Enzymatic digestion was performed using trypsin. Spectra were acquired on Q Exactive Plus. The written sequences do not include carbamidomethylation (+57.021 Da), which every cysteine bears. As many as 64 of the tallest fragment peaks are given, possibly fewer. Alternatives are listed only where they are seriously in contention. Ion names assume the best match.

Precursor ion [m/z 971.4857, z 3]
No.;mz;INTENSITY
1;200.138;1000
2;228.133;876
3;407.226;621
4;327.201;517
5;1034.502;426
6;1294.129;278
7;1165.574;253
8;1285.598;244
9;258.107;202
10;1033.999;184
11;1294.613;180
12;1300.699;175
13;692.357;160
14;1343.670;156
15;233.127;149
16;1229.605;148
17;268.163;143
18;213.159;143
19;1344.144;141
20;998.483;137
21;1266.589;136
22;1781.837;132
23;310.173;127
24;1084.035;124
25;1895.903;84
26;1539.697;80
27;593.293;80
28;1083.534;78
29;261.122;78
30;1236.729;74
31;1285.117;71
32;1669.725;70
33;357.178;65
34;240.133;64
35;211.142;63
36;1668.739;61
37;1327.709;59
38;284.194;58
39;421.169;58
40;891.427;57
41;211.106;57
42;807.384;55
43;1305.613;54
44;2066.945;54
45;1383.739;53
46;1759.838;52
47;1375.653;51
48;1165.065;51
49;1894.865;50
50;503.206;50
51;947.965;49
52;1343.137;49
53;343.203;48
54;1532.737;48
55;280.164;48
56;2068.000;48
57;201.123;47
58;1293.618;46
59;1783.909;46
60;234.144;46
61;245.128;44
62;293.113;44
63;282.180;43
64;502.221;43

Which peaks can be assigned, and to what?
y(2)	310.173
y(3)	407.226
y(5)	593.293
y(6)	692.357
y(7)	807.384
y(11)	1266.589
y(13)	1539.697
y(14)	1668.739
y(15)	1781.837
y(15)^2	891.427
y(16)^2	947.965
y(17)^2	998.483
y(18)^2	1033.999
y(19)^2	1083.534
y(20)^2	1165.065
y(22)^2	1293.618
y(23)^2	1343.137
b(2)	228.133
b(3)	327.201
y(22)-17^2	1285.117
b(2)-17	211.106
a(2)	200.138
LS internal	201.123
LV internal	213.159
PY-28 internal	233.127
QE internal	258.107
PY internal	261.122
EY internal	293.113
VQE internal	357.178
QEY internal	421.169
y(18)^2+i	1034.502
y(19)^2+i	1084.035

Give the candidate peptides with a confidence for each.
NLVQEYVATLIECLSTRDDVGEPYK
Match probability: 99%
Not ruled out: none found

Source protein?
RRM domain-containing protein (PHATRDRAFT_42754, B7FPE9), residues 792 to 816.

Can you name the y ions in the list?
y2, y3, y5, y6, y7, y11, y13, y14, y15, y16, y17, y18, y19, y20, y22 and y23.